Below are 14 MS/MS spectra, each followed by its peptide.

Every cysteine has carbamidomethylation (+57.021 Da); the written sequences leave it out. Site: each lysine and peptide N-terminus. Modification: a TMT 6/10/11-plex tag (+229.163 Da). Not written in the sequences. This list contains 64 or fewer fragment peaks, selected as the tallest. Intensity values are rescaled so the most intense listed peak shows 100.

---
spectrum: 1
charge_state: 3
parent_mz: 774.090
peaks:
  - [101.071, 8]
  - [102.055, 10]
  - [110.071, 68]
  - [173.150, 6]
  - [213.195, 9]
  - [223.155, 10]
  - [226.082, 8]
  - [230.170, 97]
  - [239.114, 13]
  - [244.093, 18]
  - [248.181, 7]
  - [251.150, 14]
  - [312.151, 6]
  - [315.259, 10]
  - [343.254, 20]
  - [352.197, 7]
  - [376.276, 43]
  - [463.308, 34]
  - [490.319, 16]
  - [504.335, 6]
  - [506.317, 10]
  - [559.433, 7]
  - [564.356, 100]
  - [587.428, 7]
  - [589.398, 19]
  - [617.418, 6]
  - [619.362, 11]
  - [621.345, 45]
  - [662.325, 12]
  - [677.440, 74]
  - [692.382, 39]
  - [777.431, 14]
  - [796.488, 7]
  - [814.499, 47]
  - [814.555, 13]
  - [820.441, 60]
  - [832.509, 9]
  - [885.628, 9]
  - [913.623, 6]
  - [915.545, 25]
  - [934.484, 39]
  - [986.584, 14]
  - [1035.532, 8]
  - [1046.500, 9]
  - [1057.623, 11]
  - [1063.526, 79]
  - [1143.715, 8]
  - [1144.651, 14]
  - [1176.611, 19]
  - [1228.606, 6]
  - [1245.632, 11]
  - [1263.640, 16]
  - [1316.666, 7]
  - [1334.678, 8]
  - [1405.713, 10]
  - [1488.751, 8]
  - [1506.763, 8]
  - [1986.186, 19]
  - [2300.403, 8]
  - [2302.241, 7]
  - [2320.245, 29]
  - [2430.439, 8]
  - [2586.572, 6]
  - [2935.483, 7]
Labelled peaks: {"376.276": "y1", "463.308": "y2", "564.356": "y3", "677.440": "y4", "814.499": "y5", "915.545": "y6", "986.584": "y7", "1057.623": "y8", "1144.651": "y9", "343.254": "b1", "506.317": "b2", "621.345": "b3", "692.382": "b4", "820.441": "b5", "934.484": "b6", "1063.526": "b7", "1176.611": "b8", "1263.640": "b9", "1334.678": "b10", "1405.713": "b11", "1506.763": "b12", "223.155": "y2-H2O^2+", "796.488": "y5-H2O", "1046.500": "b7-NH3", "1245.632": "b9-H2O", "1316.666": "b10-H2O", "1488.751": "b12-H2O", "315.259": "a1", "1035.532": "a7", "2320.245": "precursor", "226.082": "int NE-H2O", "239.114": "int TH", "244.093": "int NE", "251.150": "int HL", "352.197": "int THL", "101.071": "imm Q", "102.055": "imm E", "110.071": "imm H", "230.170": "intact tag"}
Putative peptide: IYDAQNELSAATHLTSK (0.99)
Mods: only the fixed ones
Cleavages seen: 16 of 16
From protein: DCC-interacting protein 13-alpha (APPL1, Q9UKG1)
Location: 47-63

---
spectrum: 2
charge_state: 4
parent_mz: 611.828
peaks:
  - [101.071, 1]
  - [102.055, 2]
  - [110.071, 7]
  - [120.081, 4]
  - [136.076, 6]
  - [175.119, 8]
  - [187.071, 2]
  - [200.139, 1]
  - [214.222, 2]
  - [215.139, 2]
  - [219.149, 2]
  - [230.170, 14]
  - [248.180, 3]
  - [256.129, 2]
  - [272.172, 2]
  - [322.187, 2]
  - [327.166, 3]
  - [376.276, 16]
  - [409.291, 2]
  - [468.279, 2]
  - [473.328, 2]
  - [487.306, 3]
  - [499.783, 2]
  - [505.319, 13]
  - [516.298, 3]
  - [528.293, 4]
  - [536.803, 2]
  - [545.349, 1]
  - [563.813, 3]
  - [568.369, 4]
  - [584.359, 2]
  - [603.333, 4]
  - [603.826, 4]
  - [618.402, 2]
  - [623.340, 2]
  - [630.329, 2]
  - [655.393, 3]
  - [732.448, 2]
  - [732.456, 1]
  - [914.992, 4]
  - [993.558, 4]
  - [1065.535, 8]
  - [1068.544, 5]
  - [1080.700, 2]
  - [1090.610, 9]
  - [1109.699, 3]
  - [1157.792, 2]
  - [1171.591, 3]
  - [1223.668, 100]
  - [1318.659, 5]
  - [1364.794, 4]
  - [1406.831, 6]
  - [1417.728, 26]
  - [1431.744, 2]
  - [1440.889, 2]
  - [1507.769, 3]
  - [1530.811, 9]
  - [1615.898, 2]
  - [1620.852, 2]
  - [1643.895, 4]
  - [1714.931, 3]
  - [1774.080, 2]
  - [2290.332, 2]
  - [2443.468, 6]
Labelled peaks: {"175.119": "y1", "468.279": "y3", "993.558": "y8", "1090.610": "y9", "516.298": "b3", "536.803": "y9-H2O^2+", "110.071": "imm H", "136.076": "imm Y", "230.170": "intact tag"}
Putative peptide: ANTM[+15.9949]SNYTLLPPSLLDHRR (0.90)
Mods: oxidation on M4
Cleavages seen: 5 of 18
From protein: Sulfotransferase 2B1 (SULT2B1, O00204)
Location: 251-269

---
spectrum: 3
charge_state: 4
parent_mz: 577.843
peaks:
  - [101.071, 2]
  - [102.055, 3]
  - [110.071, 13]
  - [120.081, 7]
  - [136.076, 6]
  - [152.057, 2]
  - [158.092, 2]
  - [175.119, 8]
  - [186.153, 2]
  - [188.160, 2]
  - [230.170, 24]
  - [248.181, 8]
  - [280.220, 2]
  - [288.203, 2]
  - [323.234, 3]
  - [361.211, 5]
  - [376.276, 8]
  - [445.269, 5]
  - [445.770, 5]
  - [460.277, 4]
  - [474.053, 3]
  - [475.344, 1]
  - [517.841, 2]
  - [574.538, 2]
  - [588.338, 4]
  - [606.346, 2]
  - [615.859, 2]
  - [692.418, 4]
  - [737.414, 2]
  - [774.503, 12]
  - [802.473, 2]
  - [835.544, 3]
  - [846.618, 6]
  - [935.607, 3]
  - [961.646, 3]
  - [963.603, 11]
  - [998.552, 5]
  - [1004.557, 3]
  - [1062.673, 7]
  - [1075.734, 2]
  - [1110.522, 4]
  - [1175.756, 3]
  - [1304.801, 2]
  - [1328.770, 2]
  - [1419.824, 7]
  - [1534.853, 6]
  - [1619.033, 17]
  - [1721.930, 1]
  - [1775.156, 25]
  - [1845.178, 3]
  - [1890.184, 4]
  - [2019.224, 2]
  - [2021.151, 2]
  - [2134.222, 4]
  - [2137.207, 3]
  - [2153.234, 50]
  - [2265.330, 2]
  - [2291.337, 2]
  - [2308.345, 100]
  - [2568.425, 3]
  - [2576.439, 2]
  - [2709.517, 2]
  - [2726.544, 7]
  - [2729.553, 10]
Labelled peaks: {"175.119": "y1", "288.203": "y2", "323.234": "y3^2+", "774.503": "y4", "445.269": "y5^2+", "1004.557": "y6", "737.414": "y10^2+", "1721.930": "y12", "835.544": "b3", "963.603": "b4", "1062.673": "b5", "1175.756": "b6", "1304.801": "b7", "1419.824": "b8", "1534.853": "b9", "2021.151": "b11", "2134.222": "b12", "158.092": "y1-NH3", "935.607": "a4", "2308.345": "precursor", "101.071": "imm Q", "102.055": "imm E", "120.081": "imm F", "230.170": "intact tag", "445.770": "y5^2+ isotope"}
Putative peptide: KFTQVLEDDEKIR (0.99)
Mods: only the fixed ones
Cleavages seen: 11 of 12
From protein: Sister chromatid cohesion protein PDS5 homolog B (PDS5B, Q9NTI5)
Location: 548-560

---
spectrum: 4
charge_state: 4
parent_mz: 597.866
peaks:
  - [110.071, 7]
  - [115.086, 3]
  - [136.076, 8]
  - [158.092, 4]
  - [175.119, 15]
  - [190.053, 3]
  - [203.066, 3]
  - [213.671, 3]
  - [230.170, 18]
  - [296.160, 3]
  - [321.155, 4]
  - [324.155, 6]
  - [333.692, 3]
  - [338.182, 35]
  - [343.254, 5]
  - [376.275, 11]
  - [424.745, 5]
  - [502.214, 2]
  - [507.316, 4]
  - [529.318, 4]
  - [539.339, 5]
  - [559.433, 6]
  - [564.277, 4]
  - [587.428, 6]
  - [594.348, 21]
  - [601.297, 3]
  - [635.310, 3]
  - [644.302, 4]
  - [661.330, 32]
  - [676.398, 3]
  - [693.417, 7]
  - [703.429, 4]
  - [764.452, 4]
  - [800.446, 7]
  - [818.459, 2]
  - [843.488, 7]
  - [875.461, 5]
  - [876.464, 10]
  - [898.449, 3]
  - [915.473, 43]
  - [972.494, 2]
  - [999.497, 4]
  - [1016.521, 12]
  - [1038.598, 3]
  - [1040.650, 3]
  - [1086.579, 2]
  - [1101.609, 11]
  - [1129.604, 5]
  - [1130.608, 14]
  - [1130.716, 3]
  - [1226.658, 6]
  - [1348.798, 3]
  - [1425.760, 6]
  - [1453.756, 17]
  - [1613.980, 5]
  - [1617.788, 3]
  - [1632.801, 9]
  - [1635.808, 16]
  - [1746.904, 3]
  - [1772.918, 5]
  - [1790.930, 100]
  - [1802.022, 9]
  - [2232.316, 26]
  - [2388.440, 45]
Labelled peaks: {"376.275": "y1", "539.339": "y2", "676.398": "y3", "1348.798": "y7", "1802.022": "y12", "587.428": "b1", "1040.650": "b6", "1613.980": "b9", "559.433": "a1", "2388.440": "precursor", "110.071": "imm H", "136.076": "imm Y", "230.170": "intact tag"}
Putative peptide: KPIGADSKEVHYK (0.90)
Mods: only the fixed ones
Cleavages seen: 6 of 12
From protein: Four and a half LIM domains protein 1 (FHL1, Q13642)
Location: 45-57

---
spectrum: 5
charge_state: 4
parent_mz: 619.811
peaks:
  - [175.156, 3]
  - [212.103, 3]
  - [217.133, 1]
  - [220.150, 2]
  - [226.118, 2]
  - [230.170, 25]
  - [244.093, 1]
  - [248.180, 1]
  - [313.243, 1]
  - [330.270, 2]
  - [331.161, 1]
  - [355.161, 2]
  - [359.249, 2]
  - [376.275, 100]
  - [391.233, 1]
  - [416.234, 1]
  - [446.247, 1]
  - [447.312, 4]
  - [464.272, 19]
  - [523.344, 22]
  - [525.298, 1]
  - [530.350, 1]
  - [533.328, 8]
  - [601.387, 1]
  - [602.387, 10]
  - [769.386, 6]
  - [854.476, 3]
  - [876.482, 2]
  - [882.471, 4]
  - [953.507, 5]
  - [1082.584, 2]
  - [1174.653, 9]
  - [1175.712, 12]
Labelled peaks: {"376.275": "y1", "447.312": "y2", "876.482": "y6", "525.298": "b3", "769.386": "b5", "882.471": "b6", "953.507": "b7", "359.249": "y1-NH3", "530.350": "y3-CH4SO", "601.387": "y4-CH4SO", "854.476": "a6", "212.103": "int PN", "230.170": "intact tag"}
Putative peptide: AHSPM[+15.9949]IAVGSDDSSPNAM[+15.9949]AK (0.90)
Mods: oxidation on M5 and oxidation on M18
Cleavages seen: 7 of 19
From protein: Nucleoporin SEH1 (SEH1L, Q96EE3)
Location: 177-196

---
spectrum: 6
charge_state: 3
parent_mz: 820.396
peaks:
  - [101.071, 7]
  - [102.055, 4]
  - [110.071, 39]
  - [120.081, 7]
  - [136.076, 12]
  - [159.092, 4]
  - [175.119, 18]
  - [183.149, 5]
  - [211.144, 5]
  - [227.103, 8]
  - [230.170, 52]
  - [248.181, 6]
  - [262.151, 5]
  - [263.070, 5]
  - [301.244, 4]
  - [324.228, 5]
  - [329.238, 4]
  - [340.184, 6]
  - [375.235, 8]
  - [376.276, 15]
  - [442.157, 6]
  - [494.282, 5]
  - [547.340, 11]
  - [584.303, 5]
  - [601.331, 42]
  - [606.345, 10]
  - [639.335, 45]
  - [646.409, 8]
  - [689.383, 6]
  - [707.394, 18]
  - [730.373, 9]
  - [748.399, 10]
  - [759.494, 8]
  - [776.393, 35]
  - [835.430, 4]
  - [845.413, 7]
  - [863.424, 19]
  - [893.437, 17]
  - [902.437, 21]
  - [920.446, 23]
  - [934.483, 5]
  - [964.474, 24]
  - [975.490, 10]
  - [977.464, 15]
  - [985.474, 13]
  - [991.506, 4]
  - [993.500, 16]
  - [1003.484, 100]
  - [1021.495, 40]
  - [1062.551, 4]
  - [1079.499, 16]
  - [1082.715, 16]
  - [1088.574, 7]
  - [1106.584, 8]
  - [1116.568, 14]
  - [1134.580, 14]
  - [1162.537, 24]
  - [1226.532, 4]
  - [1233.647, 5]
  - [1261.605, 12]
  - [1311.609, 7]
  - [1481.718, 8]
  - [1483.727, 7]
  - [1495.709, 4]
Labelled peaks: {"175.119": "y1", "262.151": "y2", "375.235": "y3", "601.331": "y5", "730.373": "y6", "893.437": "y7", "964.474": "y8", "1079.499": "y9", "1226.532": "y10", "639.335": "b3", "776.393": "b4", "863.424": "b5", "920.446": "b6", "1021.495": "b7", "1134.580": "b8", "1233.647": "b9", "1495.709": "b11", "584.303": "y5-NH3", "1162.537": "y10-CH4SO", "1261.605": "y11-CH4SO", "845.413": "b5-H2O", "902.437": "b6-H2O", "1003.484": "b7-H2O", "1116.568": "b8-H2O", "748.399": "a4", "835.430": "a5", "993.500": "a7", "1106.584": "a8", "227.103": "int EP", "263.070": "int M[+15.9949]D", "102.055": "imm E", "110.071": "imm H", "120.081": "imm F", "136.076": "imm Y", "230.170": "intact tag"}
Putative peptide: FFDHSGTLVM[+15.9949]DAYEPEISR (0.99)
Mods: oxidation on M10
Cleavages seen: 15 of 18
From protein: Signal peptidase complex subunit 2 (SPCS2, Q15005)
Location: 196-214

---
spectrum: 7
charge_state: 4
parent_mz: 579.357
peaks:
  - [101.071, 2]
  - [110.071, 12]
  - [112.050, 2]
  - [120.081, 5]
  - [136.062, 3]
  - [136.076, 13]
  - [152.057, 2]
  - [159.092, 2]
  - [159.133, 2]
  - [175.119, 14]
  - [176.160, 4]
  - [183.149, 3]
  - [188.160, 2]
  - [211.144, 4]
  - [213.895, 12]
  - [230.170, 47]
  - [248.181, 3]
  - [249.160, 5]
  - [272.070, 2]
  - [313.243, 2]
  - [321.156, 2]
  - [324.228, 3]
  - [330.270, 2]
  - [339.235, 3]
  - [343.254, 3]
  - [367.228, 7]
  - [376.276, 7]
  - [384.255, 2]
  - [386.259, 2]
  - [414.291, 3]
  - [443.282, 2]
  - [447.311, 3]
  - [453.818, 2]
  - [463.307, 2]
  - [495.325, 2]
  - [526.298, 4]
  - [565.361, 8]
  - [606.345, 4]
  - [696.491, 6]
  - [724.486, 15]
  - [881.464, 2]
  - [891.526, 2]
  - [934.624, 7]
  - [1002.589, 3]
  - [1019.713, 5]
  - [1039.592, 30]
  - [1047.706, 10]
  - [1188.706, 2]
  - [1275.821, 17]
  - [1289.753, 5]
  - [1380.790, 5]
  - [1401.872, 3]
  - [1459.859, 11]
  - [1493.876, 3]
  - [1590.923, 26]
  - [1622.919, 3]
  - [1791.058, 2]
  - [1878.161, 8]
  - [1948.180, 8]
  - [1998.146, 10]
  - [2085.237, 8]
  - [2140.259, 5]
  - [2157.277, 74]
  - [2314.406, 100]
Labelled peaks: {"175.119": "y1", "1039.592": "y6", "1380.790": "y9", "1493.876": "y10", "1590.923": "y11", "1948.180": "y12", "367.228": "b1", "724.486": "b2", "934.624": "b4", "1047.706": "b5", "1275.821": "b7", "1878.161": "b10", "321.156": "y2-NH3", "891.526": "y5-NH3", "339.235": "a1", "696.491": "a2", "1019.713": "a5", "2314.406": "precursor", "324.228": "int PLL", "110.071": "imm H", "136.076": "imm Y", "230.170": "intact tag"}
Putative peptide: HKPLLIDMNKVYR (0.99)
Mods: only the fixed ones
Cleavages seen: 8 of 12
From protein: Plectin (PLEC, Q15149)
Location: 337-349

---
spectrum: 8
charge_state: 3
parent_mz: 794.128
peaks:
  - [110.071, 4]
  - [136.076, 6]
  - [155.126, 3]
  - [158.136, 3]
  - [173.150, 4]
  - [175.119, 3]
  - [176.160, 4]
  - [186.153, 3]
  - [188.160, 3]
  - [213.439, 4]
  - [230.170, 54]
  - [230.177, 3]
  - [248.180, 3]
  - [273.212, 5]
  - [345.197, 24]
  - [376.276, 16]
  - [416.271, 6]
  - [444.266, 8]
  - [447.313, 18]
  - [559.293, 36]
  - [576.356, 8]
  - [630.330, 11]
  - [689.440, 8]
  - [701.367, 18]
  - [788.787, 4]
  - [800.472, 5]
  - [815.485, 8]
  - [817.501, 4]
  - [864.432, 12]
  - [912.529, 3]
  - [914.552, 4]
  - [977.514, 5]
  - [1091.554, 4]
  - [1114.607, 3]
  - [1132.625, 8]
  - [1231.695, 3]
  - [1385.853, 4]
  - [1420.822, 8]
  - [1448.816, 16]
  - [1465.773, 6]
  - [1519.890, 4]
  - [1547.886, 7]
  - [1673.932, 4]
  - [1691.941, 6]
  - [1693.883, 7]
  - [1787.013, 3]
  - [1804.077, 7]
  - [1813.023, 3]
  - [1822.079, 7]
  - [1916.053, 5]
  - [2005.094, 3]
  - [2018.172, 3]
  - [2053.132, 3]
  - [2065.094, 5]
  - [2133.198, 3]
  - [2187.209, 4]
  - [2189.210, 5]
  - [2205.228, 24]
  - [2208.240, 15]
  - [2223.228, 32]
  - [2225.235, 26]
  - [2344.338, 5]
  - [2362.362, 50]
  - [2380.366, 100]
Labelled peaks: {"376.276": "y1", "1822.079": "y13", "345.197": "b1", "559.293": "b3", "630.330": "b4", "1465.773": "b9", "2005.094": "b15", "1804.077": "y13-H2O", "2018.172": "y15-H2O", "2380.366": "precursor", "136.076": "imm Y", "230.170": "intact tag"}
Putative peptide: DDVASEVYKAVAAVQK (0.85)
Mods: only the fixed ones
Cleavages seen: 5 of 15
From protein: GPI-anchor transamidase component PIGS (PIGS, Q96S52)
Location: 459-474

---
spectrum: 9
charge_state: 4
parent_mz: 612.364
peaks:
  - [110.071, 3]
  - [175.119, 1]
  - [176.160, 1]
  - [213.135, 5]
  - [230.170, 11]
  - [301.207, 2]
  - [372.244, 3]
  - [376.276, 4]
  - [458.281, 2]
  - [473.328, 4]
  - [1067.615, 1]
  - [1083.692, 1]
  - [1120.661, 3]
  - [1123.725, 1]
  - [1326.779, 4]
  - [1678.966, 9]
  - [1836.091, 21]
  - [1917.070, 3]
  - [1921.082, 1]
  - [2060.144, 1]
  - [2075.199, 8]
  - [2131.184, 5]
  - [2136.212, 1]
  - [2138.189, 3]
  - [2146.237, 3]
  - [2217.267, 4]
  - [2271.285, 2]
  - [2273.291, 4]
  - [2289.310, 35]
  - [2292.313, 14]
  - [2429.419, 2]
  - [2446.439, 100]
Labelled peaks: {"376.276": "y1", "1120.661": "y5", "2075.199": "y12", "2146.237": "y13", "301.207": "b1", "372.244": "b2", "1083.692": "b7", "1326.779": "b9", "2446.439": "precursor", "230.170": "intact tag"}
Putative peptide: AAPGSIKQDEEKEK (0.90)
Mods: only the fixed ones
Cleavages seen: 5 of 13
From protein: Ankyrin repeat domain-containing protein 35 (ANKRD35, Q8N283)
Location: 573-586

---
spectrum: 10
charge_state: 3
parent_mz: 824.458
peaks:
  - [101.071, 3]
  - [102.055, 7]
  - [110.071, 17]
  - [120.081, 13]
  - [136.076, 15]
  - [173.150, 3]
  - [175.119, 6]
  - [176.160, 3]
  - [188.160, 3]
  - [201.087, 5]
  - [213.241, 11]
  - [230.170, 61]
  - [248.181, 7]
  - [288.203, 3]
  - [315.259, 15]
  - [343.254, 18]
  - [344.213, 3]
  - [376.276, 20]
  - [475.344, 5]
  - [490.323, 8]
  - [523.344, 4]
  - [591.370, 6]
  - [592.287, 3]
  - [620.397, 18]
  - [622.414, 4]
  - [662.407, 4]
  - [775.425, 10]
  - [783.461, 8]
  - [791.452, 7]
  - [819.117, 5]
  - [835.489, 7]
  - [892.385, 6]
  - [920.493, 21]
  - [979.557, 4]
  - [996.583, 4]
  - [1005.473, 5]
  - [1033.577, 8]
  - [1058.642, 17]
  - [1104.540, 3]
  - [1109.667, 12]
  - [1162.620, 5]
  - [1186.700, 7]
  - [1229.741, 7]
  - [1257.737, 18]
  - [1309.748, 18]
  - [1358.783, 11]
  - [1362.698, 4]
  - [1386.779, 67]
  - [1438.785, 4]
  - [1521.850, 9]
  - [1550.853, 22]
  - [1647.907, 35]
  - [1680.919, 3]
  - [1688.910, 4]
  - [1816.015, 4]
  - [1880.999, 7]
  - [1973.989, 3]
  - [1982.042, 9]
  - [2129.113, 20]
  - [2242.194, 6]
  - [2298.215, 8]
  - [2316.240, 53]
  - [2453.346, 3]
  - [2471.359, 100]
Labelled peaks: {"376.276": "y1", "523.344": "y2", "620.397": "y3", "783.461": "y4", "996.583": "y6", "1109.667": "y7", "1309.748": "y9", "1438.785": "y10", "1680.919": "y12", "1880.999": "y14", "1982.042": "y15", "2129.113": "y16", "343.254": "b1", "490.323": "b2", "591.370": "b3", "662.407": "b4", "791.452": "b5", "920.493": "b6", "1033.577": "b7", "1162.620": "b8", "1362.698": "b10", "1688.910": "b13", "979.557": "y6-NH3", "315.259": "a1", "2471.359": "precursor", "102.055": "imm E", "120.081": "imm F", "136.076": "imm Y", "230.170": "intact tag"}
Putative peptide: IFTAEELEAEIGRYPFK (0.99)
Mods: only the fixed ones
Cleavages seen: 14 of 16
From protein: Heat shock 70 kDa protein 13 (HSPA13, P48723)
Location: 106-122

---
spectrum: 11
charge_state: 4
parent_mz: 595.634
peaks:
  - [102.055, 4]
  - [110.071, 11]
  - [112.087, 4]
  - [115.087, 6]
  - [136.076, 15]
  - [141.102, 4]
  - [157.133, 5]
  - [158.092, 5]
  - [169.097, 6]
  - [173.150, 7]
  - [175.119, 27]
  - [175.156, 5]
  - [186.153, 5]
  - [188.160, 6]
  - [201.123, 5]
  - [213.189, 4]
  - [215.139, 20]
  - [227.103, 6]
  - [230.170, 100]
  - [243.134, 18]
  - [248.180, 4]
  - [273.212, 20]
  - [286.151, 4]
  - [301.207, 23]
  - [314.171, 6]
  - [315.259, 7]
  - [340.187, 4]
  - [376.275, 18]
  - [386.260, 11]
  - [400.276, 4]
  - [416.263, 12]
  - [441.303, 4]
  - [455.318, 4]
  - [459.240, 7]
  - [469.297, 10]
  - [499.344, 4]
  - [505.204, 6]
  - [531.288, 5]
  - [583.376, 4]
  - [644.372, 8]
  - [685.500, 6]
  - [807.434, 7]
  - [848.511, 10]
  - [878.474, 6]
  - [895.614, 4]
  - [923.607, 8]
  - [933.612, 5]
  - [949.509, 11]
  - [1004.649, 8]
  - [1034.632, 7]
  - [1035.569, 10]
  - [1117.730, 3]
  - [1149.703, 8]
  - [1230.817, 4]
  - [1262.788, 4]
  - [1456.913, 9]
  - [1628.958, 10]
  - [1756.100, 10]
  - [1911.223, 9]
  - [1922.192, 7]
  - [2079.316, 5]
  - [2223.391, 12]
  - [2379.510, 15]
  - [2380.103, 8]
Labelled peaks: {"376.275": "y1", "933.612": "y4", "1004.649": "y5", "1117.730": "y6", "1230.817": "y7", "1456.913": "y9", "1911.223": "y11", "2079.316": "y13", "301.207": "b1", "469.297": "b3", "923.607": "b5", "1149.703": "b7", "1262.788": "b8", "273.212": "a1", "441.303": "a3", "895.614": "a5", "2379.510": "precursor", "340.187": "int PEL", "102.055": "imm E", "230.170": "intact tag"}
Putative peptide: APAPKPELIAAEKK (0.99)
Mods: only the fixed ones
Cleavages seen: 8 of 13
From protein: CD2-associated protein (CD2AP, Q9Y5K6)
Location: 347-360

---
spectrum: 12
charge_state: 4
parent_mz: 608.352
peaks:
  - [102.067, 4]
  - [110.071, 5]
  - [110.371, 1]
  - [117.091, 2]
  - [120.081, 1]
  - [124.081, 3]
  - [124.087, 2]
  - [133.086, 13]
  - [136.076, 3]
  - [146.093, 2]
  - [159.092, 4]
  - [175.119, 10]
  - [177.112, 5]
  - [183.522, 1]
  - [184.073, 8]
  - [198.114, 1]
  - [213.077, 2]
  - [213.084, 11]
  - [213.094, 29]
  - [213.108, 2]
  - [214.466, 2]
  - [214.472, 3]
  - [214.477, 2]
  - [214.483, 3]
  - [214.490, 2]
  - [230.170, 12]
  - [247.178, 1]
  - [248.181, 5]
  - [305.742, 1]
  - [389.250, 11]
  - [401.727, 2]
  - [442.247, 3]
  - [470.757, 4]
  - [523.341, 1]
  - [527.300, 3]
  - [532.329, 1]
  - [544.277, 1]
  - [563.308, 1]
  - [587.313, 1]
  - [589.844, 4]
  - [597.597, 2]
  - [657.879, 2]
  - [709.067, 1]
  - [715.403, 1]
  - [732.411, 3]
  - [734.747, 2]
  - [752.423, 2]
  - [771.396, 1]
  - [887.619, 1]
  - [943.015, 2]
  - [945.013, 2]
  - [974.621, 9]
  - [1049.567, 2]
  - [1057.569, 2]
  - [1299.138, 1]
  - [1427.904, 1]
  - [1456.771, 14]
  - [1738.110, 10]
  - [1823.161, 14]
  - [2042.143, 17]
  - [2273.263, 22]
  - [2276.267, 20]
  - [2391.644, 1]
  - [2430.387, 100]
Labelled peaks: {"175.119": "y1", "389.250": "y3", "974.621": "y6", "589.844": "b6^2+", "1456.771": "b8", "2042.143": "b11", "2430.387": "precursor", "120.081": "imm F", "136.076": "imm Y", "230.170": "intact tag"}
Putative peptide: FKVEESYDLKDTLR (0.90)
Mods: only the fixed ones
Cleavages seen: 4 of 13
From protein: Serpin B3 (SERPINB3, P29508)
Location: 287-300

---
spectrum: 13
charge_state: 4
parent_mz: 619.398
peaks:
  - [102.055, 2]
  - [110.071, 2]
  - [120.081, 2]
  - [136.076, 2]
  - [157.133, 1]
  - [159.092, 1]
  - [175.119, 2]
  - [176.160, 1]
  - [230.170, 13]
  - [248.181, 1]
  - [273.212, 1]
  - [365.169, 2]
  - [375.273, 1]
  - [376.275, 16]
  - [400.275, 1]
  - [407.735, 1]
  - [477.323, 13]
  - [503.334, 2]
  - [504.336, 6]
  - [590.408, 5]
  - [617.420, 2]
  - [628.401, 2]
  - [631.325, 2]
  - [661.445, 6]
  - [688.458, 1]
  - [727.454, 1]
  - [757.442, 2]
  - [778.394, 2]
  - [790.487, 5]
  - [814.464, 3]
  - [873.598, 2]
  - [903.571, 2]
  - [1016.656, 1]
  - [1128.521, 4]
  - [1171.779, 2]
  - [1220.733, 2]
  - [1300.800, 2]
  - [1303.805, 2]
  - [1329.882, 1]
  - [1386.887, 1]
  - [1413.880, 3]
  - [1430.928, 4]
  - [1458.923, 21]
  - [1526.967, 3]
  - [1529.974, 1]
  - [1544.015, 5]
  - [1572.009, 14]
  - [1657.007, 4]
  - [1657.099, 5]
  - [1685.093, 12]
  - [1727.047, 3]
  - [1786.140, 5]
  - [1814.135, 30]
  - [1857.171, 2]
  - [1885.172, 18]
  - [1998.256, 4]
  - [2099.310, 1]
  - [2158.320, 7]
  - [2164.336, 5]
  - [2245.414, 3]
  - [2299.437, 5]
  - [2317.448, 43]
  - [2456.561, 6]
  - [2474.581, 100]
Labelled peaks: {"376.275": "y1", "477.323": "y2", "590.408": "y3", "661.445": "y4", "790.487": "y5", "903.571": "y6", "1016.656": "y7", "1329.882": "b6", "1458.923": "b7", "1572.009": "b8", "1685.093": "b9", "1814.135": "b10", "1885.172": "b11", "1998.256": "b12", "2099.310": "b13", "1430.928": "a7", "1544.015": "a8", "1657.099": "a9", "1786.140": "a10", "1857.171": "a11", "2474.581": "precursor", "102.055": "imm E", "230.170": "intact tag"}
Putative peptide: SGLKKQELLEALTK (0.99)
Mods: only the fixed ones
Cleavages seen: 8 of 13
From protein: X-ray repair cross-complementing protein 6 (XRCC6, P12956)
Location: 592-605

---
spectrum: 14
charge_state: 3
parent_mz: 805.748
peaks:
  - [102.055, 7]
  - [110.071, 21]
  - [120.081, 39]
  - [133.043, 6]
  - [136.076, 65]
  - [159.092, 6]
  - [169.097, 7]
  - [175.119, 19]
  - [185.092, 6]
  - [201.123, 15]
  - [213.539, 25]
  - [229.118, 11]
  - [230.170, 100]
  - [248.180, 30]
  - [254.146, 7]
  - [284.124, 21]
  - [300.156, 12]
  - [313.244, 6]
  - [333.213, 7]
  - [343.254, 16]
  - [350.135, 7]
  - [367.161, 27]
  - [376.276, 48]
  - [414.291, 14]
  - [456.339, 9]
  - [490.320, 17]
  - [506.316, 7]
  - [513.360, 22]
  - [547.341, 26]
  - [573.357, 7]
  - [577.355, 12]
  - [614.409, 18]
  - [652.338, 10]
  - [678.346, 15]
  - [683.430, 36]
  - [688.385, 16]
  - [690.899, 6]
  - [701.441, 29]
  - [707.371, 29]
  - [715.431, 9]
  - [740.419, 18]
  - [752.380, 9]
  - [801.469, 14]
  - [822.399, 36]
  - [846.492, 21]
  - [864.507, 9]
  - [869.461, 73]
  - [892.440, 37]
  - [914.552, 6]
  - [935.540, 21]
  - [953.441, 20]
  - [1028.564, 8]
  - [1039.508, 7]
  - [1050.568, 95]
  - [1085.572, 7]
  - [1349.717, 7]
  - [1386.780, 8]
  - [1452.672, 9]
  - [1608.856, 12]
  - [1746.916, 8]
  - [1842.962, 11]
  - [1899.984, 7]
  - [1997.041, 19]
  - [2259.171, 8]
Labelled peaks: {"376.276": "y1", "490.320": "y2", "547.341": "y3", "707.371": "y4", "822.399": "y5", "953.441": "y6", "343.254": "b1", "414.291": "b2", "513.360": "b3", "614.409": "b4", "701.441": "b5", "864.507": "b6", "935.540": "b7", "1050.568": "b8", "1349.717": "b11", "683.430": "b5-H2O", "846.492": "b6-H2O", "201.123": "int VT", "229.118": "int DI", "300.156": "int ADI", "350.135": "int YAD", "133.043": "imm C(cam)", "136.076": "imm Y", "230.170": "intact tag"}
Putative peptide: LAVTSYADIADLMDCGNK (0.99)
Mods: only the fixed ones
Cleavages seen: 15 of 17
From protein: Kinesin-like protein KIF1C (KIF1C, O43896)
Location: 184-201

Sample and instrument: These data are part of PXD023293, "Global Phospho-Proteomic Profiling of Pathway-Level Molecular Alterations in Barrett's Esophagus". Sampled organism(s): Homo sapiens. Digestion: trypsin. Instrument for these spectra: Q Exactive HF-X. The peak lists were processed by MaxQuant, which moves fragments of known charge to their 1+ m/z.